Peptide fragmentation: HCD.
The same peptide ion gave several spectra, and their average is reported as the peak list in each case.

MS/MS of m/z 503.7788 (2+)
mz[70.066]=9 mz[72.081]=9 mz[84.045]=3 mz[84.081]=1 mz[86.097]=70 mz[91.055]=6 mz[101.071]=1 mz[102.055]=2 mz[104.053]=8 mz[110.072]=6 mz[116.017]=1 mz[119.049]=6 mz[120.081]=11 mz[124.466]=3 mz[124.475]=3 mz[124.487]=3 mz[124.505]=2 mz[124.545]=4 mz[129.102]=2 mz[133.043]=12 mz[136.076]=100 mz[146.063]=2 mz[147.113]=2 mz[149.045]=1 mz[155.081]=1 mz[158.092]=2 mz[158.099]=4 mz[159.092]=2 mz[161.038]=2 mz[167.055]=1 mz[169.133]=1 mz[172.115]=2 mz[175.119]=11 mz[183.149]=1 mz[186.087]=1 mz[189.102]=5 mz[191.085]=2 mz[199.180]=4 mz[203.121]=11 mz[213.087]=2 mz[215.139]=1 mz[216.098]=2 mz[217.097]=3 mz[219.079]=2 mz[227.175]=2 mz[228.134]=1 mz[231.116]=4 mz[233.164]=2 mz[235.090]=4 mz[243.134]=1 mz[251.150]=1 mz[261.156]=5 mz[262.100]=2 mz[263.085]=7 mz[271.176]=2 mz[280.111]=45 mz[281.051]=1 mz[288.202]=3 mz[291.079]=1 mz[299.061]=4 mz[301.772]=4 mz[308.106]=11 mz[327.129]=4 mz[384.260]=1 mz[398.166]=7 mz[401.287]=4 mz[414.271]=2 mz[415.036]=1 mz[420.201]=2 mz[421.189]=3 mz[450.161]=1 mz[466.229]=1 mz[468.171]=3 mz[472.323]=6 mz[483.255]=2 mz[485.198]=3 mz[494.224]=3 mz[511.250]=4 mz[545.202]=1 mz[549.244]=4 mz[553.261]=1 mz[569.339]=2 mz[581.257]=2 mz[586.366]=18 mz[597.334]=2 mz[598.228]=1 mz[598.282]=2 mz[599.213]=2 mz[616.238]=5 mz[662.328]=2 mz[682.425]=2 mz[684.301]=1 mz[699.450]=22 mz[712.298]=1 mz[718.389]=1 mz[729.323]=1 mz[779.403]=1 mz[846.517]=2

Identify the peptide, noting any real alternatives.
C[Carbamidomethyl]FLNALIR
Est. probability: 99%
Lower-ranked matches: nothing close

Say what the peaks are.
immonium L/I 86.097 | immonium F 120.081 | a1 133.043 | y1-NH3 158.092 | y1 175.119 | int. NA 186.087 | int. LI-CO 199.180 | int. LI 227.175 | int. LN 228.134 | int. FL-CO 233.164 | int. FL 261.156 | y2-NH3 271.176 | a2 280.111 | y2 288.202 | b2 308.106 | y3-NH3 384.260 | y3 401.287 | b3 421.189 | y4 472.323 | y5-NH3 569.339 | y5 586.366 | y6-NH3 682.425 | y6 699.450 | y7 846.517

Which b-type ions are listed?
b2 and b3.